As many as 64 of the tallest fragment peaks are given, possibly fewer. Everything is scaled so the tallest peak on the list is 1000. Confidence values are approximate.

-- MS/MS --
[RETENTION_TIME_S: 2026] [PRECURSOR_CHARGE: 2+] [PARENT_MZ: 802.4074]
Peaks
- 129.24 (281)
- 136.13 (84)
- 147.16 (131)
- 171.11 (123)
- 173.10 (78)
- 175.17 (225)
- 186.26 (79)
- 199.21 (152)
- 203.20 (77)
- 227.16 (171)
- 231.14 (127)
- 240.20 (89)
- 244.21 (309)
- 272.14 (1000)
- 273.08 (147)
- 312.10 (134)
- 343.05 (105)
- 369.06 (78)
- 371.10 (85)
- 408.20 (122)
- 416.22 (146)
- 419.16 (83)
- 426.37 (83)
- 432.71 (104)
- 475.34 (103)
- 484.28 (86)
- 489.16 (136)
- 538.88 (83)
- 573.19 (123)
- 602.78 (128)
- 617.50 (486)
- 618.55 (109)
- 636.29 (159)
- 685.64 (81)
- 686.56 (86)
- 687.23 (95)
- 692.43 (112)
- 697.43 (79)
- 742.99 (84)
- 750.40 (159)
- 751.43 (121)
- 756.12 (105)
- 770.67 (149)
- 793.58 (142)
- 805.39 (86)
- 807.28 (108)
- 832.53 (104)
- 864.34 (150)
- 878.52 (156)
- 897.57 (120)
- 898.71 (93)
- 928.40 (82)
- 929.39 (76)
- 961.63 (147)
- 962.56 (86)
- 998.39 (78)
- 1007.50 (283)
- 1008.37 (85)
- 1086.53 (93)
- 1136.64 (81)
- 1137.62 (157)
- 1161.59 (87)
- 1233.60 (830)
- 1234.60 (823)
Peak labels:
mz,ion
136.13,imm Y
173.10,b2
175.17,y1
244.21,a3
272.14,b3
371.10,b4
617.50,y10++
636.29,y5
750.40,y6
793.58,prec-H2O++
878.52,y7
1007.50,y8
1008.37,y8 M+1
1136.64,y9
1233.60,y10
Ranked matches:
1. DGVVPEEKNVYAQR - very high
Modified residues: none
Error: +0.0 ppm
Intensity explained: 40%
Neutral mass: 1602.800 Da
Stretches of unproven order: D1-G2, V10-Q13

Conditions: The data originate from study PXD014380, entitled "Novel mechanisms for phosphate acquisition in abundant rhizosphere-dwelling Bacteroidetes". The material is from Flavobacterium sp. 316. Sample conditions: strain: DSM2064 (UW101); treatment: phosphate deplete; dose: 50 µM KH2PO4; medium: Minimal A medium with glucose. enzyme=trypsin. Data were collected on Orbitrap Fusion ETD. Fragment tolerance: 0.5 m/z.